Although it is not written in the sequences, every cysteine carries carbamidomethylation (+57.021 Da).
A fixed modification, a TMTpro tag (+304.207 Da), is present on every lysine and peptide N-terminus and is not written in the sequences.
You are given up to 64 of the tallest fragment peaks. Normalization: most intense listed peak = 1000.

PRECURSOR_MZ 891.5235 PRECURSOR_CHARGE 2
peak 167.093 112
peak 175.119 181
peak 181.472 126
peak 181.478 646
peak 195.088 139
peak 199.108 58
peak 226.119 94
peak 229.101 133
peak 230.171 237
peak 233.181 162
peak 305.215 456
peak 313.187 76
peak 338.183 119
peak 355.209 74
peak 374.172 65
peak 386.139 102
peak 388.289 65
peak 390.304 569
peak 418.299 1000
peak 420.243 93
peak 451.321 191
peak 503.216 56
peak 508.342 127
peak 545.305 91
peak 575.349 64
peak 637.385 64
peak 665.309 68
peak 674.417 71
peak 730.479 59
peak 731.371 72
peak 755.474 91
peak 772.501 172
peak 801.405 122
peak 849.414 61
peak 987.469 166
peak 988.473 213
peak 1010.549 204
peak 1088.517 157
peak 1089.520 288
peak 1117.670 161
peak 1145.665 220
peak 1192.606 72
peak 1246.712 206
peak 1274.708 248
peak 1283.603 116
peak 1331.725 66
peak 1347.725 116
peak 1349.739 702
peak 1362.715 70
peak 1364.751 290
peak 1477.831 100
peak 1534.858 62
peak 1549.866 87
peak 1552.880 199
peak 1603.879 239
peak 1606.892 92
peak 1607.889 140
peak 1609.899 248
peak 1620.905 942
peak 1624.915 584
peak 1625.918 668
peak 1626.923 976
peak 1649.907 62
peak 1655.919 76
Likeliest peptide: IPTRPFEEGK - 99%
Molecular formula: C69[13C]14H134N16[15N]4O22
Calculated mass: 1781.0333 Da
Precursor mass error: -0.5 ppm
Cleavages seen: 5 of 9
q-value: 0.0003
Precursor neutral mass: 1781.032 Da
Stretches of unproven order: P2-R4, P5-E7
Ions assigned:
m/z 451.32: y1
m/z 508.34: y2
m/z 637.39: y3
m/z 1010.55: y6
m/z 1364.75: y9
m/z 418.30: b1
m/z 772.50: b4
m/z 1145.67: b7
m/z 1274.71: b8
m/z 1331.73: b9
m/z 1347.73: y9-NH3
m/z 755.47: b4-NH3
m/z 390.30: a1
m/z 1117.67: a7
m/z 1246.71: a8
m/z 355.21: internal PTR
m/z 374.17: internal PFE
m/z 503.22: internal PFEE
m/z 305.22: intact tag

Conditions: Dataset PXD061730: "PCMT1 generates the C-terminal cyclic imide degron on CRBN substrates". Species in the dataset: Homo sapiens and Mus musculus. The sample: run type: fraction series; material: hippocampus; tmt channels: wild type and Crbn knockout mice (4 each); fraction: 14. The proteins underwent trypsin digestion. Fragment spectra were generated by HCD and measured on Orbitrap Eclipse.